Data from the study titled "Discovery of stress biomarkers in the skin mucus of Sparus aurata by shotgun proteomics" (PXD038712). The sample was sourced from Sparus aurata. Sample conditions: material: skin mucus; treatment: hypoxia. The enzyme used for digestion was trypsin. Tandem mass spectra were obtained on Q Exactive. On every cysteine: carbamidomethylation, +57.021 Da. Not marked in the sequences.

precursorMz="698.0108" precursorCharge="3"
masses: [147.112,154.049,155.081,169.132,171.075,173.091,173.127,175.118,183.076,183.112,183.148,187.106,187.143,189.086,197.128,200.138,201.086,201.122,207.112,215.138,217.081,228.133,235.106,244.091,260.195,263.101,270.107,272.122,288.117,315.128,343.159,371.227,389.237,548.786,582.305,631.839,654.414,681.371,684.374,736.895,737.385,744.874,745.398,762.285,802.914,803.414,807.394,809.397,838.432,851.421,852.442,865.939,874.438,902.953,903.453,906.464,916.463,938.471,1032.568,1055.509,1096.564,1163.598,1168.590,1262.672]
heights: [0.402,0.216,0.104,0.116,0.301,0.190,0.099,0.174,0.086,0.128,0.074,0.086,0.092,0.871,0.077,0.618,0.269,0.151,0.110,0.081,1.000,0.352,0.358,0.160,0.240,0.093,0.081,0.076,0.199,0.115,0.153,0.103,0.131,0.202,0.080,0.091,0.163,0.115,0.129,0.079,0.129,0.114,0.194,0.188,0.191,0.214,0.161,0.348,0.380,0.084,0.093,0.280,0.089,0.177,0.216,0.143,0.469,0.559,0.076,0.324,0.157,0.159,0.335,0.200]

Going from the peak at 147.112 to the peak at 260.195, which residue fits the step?
For a gap of 113.083, the match is leucine or isoleucine (L/I), with residue mass 113.084.

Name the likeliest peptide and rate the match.
SEAEADQVVFDRLQDELK (confidence 99%)

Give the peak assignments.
{"y(1)": 147.11, "y(2)": 260.20, "y(3)": 389.24, "y(6)": 745.40, "y(9)": 1163.60, "y(9)++": 582.31, "y(10)": 1262.67, "y(10)++": 631.84, "y(11)++": 681.37, "y(13)++": 802.91, "y(14)++": 838.43, "y(15)++": 902.95, "y(16)++": 938.47, "b(2)": 217.08, "b(3)": 288.12, "y(3)-H2O": 371.23, "b(3)-H2O": 270.11, "a(2)": 189.09, "int. AEA": 272.12, "int. ADQ": 315.13, "int. DQV": 343.16, "y(13)++ 13C": 803.41, "y(15)++ 13C": 903.45}

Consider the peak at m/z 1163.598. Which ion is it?
The peak at m/z 1163.598 belongs to y(9), i.e. the last 9 residues (FDRLQDELK), charge 1+.